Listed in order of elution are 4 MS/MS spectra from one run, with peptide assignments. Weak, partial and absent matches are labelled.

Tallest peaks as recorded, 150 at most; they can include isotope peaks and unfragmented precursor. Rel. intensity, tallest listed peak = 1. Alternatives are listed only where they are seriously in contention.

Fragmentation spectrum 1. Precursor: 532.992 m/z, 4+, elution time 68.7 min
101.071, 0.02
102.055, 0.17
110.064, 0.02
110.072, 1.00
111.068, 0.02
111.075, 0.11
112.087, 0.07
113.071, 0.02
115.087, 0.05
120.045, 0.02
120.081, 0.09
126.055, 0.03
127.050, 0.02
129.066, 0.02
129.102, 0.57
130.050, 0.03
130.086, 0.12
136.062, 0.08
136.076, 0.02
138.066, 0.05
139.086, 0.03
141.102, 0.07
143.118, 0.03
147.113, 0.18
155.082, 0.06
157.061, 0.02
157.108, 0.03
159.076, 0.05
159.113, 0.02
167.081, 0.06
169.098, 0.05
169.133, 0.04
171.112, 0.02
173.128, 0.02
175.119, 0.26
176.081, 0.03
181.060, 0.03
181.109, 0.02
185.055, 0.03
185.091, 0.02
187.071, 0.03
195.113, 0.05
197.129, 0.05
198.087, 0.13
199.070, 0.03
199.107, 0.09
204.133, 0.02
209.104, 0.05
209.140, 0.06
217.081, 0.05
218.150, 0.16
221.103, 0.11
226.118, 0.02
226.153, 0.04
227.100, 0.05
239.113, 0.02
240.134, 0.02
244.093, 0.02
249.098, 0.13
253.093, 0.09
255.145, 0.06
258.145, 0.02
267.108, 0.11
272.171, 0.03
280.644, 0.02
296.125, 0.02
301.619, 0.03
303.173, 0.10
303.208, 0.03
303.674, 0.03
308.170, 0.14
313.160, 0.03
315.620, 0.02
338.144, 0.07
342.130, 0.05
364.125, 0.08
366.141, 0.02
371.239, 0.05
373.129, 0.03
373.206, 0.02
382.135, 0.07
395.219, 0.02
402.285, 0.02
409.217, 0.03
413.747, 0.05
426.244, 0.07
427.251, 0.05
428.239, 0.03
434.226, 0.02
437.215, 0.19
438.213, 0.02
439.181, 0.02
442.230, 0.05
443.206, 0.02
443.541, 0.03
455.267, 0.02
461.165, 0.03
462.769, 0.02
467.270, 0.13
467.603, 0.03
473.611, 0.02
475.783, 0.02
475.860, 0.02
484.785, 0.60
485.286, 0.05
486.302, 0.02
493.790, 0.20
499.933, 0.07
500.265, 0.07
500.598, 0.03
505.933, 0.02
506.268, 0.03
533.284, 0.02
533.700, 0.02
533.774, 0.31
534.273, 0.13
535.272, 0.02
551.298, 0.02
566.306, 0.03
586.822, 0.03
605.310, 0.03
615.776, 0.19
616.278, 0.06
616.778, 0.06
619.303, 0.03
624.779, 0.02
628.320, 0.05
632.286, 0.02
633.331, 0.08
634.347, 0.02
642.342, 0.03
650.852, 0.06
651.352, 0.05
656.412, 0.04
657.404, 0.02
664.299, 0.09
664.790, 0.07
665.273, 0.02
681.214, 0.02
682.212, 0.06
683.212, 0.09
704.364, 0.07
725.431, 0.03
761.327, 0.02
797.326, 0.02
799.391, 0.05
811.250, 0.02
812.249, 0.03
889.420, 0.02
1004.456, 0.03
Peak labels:
m/z 147.113: y1+
m/z 218.150: y2+
m/z 434.226: y4+
m/z 475.860: y12+++
m/z 171.112: b2+
m/z 308.170: b3+
m/z 437.215: b4+
m/z 633.331: b6+
m/z 704.364: b7+
m/z 129.102: y1-H2O+
m/z 130.086: y1-NH3+
m/z 209.104: y4-NH3++
m/z 632.286: y6-H3PO4+
m/z 761.327: y7-H3PO4+
m/z 889.420: y8-H3PO4+
m/z 1004.456: y9-H3PO4+
m/z 615.776: y11-H3PO4++
m/z 664.299: y12-H3PO4++
m/z 799.391: b15-H3PO4++
m/z 143.118: a2+
m/z 409.217: a4+
m/z 338.144: int AHE
m/z 342.130: int PED
m/z 439.181: int PPED
m/z 102.055: E immonium
m/z 110.072: H immonium
m/z 111.075: H immonium isotope
m/z 616.278: y11-H3PO4++ isotope
m/z 616.778: y11-H3PO4++ 2nd isotope
Putative IDs: {"VAHEPVAPPEDKES[+79.9663]ESEAK": "55%", "VAHEPVAPPEDKESES[+79.9663]EAK": "40%"}
Taxon: Homo sapiens

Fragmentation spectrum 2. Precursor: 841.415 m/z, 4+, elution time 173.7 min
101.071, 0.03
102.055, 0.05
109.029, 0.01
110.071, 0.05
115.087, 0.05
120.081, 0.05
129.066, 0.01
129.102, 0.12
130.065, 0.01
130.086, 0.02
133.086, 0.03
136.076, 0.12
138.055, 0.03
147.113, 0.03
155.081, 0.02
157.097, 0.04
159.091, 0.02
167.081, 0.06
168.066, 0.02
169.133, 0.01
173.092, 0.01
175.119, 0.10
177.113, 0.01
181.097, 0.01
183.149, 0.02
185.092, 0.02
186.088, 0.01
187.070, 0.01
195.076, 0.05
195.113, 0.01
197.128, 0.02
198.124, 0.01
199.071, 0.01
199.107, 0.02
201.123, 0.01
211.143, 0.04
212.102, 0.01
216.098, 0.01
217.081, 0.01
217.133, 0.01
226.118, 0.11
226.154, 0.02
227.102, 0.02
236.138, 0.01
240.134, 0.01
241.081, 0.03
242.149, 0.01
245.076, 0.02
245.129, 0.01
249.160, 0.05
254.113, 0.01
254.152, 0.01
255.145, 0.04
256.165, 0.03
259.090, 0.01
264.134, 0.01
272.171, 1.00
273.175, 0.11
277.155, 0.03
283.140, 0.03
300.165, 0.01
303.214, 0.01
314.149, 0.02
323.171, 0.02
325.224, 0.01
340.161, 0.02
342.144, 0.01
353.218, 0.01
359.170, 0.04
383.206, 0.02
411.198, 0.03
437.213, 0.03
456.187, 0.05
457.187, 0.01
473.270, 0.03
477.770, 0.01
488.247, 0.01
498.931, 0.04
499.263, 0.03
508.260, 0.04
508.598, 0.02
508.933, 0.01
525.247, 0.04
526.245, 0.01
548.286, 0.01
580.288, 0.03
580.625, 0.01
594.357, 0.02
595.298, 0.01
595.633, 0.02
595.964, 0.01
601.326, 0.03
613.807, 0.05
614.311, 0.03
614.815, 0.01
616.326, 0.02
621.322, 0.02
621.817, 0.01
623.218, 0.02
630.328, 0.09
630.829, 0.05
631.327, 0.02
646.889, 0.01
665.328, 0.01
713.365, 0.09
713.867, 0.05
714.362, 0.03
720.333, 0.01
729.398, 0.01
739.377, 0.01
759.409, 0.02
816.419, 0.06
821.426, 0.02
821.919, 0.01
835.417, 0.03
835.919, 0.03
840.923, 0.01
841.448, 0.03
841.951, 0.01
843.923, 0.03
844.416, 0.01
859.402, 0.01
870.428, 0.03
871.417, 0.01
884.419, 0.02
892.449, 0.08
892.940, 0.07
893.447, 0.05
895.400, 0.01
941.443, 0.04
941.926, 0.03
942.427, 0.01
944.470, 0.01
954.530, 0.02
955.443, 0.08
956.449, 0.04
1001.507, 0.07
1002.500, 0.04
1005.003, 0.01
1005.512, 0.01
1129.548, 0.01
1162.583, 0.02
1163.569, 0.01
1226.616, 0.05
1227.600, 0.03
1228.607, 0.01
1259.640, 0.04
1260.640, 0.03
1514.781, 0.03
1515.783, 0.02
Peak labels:
m/z 175.119: y1+
m/z 272.171: y2+
m/z 488.247: y4+
m/z 601.326: y5+
m/z 729.398: y6+
m/z 816.419: y7+
m/z 944.470: y8+
m/z 1001.507: y9+
m/z 1129.548: y10+
m/z 1226.616: y11+
m/z 613.807: y11++
m/z 157.097: b2+
m/z 256.165: b3+
m/z 353.218: b4+
m/z 473.270: b9++
m/z 1514.781: b15+
m/z 255.145: y2-NH3+
m/z 129.102: a2+
m/z 325.224: a4+
m/z 167.081: int PS-H2O
m/z 169.133: int VP-CO
m/z 185.092: int PS
m/z 186.088: int QG
m/z 195.113: int PP
m/z 197.128: int VP
m/z 198.124: int PQ-CO
m/z 199.071: int TD-H2O
m/z 201.123: int SL
m/z 212.102: int NP
m/z 216.098: int QS
m/z 217.081: int TD
m/z 217.133: int PF-CO
m/z 226.118: int PQ
m/z 242.149: int QI
m/z 245.129: int PF
m/z 254.152: int GVP
m/z 283.140: int PQG
m/z 314.149: int QGQ
m/z 323.171: int PPQ
m/z 340.161: int PQN
m/z 359.170: int PFN
m/z 411.198: int PQGQ
m/z 437.213: int PPQN
m/z 623.218: int PS[+79.9663]PFN
m/z 101.071: Q immonium
m/z 120.081: F immonium
m/z 273.175: y2+ isotope
m/z 614.311: y11++ isotope
m/z 614.815: y11++ 2nd isotope
m/z 1515.783: b15+ isotope
Putative IDs: {"VGVPPQNPRPSLNSAPS[+79.9663]PFNPQGQSQITDPR": "60%", "VGVPPQNPRPSLNS[+79.9663]APSPFNPQGQSQITDPR": "20%", "VGVPPQNPRPS[+79.9663]LNSAPSPFNPQGQSQITDPR": "10%"}
Taxon: Homo sapiens

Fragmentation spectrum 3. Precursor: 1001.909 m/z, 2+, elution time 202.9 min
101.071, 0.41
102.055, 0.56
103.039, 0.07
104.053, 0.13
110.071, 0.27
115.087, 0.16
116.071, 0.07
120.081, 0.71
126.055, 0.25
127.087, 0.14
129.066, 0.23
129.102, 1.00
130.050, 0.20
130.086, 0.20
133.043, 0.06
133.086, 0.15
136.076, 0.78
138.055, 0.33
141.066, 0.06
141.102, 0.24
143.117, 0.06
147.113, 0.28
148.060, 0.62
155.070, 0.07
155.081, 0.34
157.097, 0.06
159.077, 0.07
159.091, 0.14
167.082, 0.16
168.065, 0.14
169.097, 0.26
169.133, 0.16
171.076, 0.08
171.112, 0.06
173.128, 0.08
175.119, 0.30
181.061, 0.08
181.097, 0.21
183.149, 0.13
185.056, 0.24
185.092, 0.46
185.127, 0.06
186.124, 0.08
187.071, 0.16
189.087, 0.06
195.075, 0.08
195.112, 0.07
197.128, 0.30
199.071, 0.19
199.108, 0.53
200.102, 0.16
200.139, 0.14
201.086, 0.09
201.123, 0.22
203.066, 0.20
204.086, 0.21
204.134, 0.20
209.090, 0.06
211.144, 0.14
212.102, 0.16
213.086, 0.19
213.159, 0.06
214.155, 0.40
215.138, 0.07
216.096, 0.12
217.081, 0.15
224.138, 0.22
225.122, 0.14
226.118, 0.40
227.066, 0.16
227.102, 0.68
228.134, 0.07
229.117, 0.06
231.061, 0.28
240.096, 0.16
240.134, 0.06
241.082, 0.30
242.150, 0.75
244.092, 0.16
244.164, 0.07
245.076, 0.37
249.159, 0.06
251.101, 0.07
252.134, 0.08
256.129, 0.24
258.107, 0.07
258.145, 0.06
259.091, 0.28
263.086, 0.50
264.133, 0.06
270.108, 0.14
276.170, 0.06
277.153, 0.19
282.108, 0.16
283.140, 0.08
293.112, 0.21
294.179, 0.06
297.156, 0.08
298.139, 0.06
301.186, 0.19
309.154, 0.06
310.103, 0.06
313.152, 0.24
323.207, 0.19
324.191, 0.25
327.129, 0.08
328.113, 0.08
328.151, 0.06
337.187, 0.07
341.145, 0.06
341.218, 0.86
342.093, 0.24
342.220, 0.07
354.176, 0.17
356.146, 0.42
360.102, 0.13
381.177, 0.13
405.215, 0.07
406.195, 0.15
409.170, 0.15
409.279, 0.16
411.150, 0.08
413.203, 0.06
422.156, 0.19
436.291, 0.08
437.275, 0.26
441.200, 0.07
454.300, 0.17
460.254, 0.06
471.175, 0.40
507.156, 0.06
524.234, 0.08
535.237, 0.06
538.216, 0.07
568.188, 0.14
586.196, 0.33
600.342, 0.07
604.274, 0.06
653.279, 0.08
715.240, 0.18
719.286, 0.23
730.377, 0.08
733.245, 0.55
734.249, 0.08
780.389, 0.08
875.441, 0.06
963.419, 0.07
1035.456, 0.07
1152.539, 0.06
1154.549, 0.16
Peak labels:
m/z 148.060: y1+
m/z 263.086: y2+
m/z 507.156: y4+
m/z 733.245: y6+
m/z 242.150: b2+
m/z 341.218: b3+
m/z 454.300: b4+
m/z 875.441: b7+
m/z 130.050: y1-H2O+
m/z 245.076: y2-H2O+
m/z 360.102: y3-H2O+
m/z 715.240: y6-H2O+
m/z 224.138: b2-H2O+
m/z 225.122: b2-NH3+
m/z 323.207: b3-H2O+
m/z 324.191: b3-NH3+
m/z 436.291: b4-H2O+
m/z 437.275: b4-NH3+
m/z 600.342: b5-NH3+
m/z 101.071: a1+
m/z 214.155: a2+
m/z 356.146: int PEE
m/z 406.195: int IYE
m/z 422.156: int YEE
m/z 471.175: int DPEE
m/z 535.237: int IYEE
m/z 586.196: int PEEDD
m/z 102.055: E immonium
m/z 136.076: Y immonium
m/z 342.220: b3+ isotope
m/z 734.249: y6+ isotope
Putative IDs: {"QLVIYEEIS[+79.9663]DPEEDDE": "55%", "QLVIY[+79.9663]EEISDPEEDDE": "35%"}

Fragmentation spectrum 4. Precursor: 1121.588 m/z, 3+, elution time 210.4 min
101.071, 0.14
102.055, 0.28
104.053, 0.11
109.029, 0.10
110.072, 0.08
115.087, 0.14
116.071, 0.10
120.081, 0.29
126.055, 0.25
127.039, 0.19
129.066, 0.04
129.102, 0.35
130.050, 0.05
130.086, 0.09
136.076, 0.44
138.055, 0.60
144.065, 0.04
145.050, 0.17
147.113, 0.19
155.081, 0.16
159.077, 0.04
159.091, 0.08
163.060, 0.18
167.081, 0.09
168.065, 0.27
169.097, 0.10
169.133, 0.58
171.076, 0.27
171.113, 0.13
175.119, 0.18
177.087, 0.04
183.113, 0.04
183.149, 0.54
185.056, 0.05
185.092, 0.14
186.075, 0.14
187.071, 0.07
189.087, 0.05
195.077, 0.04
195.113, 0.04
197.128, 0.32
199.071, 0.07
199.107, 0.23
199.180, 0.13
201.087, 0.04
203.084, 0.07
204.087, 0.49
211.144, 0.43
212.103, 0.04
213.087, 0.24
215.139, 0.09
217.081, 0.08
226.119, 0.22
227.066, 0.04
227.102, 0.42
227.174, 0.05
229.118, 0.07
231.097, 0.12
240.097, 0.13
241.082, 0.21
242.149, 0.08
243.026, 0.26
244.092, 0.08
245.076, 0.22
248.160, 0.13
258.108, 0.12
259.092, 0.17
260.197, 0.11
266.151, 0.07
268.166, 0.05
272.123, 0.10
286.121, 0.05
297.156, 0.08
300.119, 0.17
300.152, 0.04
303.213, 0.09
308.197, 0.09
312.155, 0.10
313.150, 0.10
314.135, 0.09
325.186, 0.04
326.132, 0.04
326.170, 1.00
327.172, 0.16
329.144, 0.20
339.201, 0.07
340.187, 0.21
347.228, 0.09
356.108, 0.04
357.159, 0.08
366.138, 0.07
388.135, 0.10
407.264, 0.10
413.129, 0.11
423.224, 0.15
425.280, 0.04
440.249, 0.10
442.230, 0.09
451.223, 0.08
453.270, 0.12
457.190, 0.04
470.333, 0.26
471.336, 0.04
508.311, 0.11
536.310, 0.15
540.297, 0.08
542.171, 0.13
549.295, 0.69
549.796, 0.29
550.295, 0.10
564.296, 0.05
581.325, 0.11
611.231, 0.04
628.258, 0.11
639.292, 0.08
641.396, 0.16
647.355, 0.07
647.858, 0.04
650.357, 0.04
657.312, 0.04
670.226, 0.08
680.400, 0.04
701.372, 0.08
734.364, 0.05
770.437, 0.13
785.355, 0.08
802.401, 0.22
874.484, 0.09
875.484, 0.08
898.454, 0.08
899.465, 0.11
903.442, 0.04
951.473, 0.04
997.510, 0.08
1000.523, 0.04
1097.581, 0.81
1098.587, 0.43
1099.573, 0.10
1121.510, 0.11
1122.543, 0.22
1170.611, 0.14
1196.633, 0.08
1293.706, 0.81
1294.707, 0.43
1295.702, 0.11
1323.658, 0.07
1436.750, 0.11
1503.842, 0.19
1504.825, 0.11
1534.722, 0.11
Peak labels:
m/z 147.113: y1+
m/z 260.197: y2+
m/z 470.333: y4+
m/z 641.396: y6+
m/z 770.437: y7+
m/z 1000.523: y9+
m/z 1097.581: y10+
m/z 549.295: y10++
m/z 1196.633: y11+
m/z 1293.706: y12+
m/z 647.355: y12++
m/z 1503.842: y14+
m/z 189.087: b2+
m/z 657.312: b6+
m/z 898.454: b8+
m/z 997.510: b9+
m/z 1534.722: b13+
m/z 129.102: y1-H2O+
m/z 130.086: y1-NH3+
m/z 540.297: y10-H2O++
m/z 171.076: b2-H2O+
m/z 300.119: b3-H2O+
m/z 639.292: b6-H2O+
m/z 1323.658: b12-H3PO4+
m/z 1436.750: b13-H3PO4+
m/z 308.197: int PLP
m/z 325.186: int NPL
m/z 326.170: int PLD
m/z 340.187: int PEL
m/z 407.264: int PLPV
m/z 423.224: int PLDP
m/z 453.270: int PELI
m/z 457.190: int TEPE
m/z 536.310: int PLDPL
m/z 581.325: int PELIQ
m/z 628.258: int PTEEGN
m/z 680.400: int PELIQV
m/z 101.071: Q immonium
m/z 102.055: E immonium
m/z 327.172: int PLD isotope
m/z 471.336: y4+ isotope
m/z 549.796: y10++ isotope
m/z 550.295: y10++ 2nd isotope
m/z 647.858: y12++ isotope
m/z 1098.587: y10+ isotope
m/z 1294.707: y12+ isotope
m/z 1295.702: y12+ 2nd isotope
Putative IDs: {"STEPELIQVKS[+79.9663]ELPLDPLPVPTEEGNPLLK": "85%", "something unlisted": "15%"}
Chemical formula: C148H245N34O52P; Monoisotopic mass: 3361.7310 Da; Backbone bonds with an ion: 15 of 29; Taxon: Homo sapiens

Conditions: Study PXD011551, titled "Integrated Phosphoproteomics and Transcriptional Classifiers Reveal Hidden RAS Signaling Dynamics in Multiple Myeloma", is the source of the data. Biological source: Homo sapiens. Sample details: health: multiple myeloma; strain: AMO-1; extract: phosphopeptide enrichment (Fe3+-IMAC). The protease here was trypsin. Which instrument and fragmentation? Q Exactive Plus and HCD.